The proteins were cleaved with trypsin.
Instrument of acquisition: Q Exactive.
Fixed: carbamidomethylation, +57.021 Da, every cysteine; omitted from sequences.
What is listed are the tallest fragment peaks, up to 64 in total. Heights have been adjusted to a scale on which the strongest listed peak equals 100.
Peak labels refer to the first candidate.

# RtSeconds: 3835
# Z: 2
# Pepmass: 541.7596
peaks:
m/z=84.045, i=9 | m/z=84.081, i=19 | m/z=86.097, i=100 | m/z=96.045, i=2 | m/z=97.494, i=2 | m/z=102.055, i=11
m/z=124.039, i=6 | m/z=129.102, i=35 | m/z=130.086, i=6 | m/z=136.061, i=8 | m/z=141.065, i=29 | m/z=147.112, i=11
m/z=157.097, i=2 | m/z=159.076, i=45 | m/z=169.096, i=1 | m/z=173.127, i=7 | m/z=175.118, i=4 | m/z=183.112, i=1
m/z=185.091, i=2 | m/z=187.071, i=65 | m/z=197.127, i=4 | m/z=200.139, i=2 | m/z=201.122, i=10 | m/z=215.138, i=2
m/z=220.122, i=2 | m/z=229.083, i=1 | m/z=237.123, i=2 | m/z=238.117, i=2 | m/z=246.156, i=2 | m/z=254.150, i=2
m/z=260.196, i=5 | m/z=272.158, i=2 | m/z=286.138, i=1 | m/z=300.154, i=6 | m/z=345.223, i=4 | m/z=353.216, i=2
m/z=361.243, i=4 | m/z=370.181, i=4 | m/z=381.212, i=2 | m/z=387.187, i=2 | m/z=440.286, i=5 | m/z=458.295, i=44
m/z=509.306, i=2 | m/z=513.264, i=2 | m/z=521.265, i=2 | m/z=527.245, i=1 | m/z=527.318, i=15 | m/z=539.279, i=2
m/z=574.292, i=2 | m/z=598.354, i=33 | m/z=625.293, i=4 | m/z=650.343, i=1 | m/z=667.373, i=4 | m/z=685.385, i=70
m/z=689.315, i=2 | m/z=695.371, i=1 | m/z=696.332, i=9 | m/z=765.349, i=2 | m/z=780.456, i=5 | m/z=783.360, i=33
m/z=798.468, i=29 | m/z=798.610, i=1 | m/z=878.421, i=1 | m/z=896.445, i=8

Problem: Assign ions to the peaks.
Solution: y1 147.11, y2 260.20, y3 361.24, y4 458.30, y5 625.29, y6 696.33, y7 783.36, y8 896.45, b2 187.07, b3 300.15, b4 387.19, y1-H2O 129.10, y1-NH3 130.09, y4-H2O 440.29, y5-H3PO4 527.32, y6-H3PO4 598.35, y7-H3PO4 685.39, y7-H2O 765.35, y8-H3PO4 798.47, b6-H3PO4 527.25, a2 159.08, a3 272.16, internal LS-CO 173.13, internal LS-H2O 183.11, internal TL-H2O 197.13, internal LS 201.12, internal TL 215.14, imm(E-H2O) 84.05, imm(K-NH3) 84.08, imm(L/I) 86.10, imm(E) 102.06

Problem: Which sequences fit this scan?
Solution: GELSAS[Phospho]PTLK - very high

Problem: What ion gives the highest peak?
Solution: The ion imm(L/I) accounts for m/z 86.097: the immonium ion of leucine or isoleucine.

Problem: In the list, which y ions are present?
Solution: y1, y2, y3, y4, y5, y6, y7 and y8.

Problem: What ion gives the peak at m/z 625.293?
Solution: m/z 625.293 = y5; the last 5 residues (SPTLK), charge 1+.

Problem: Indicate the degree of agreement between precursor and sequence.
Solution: The calculated value is m/z 541.7601, and the resulting error is -0.9 ppm.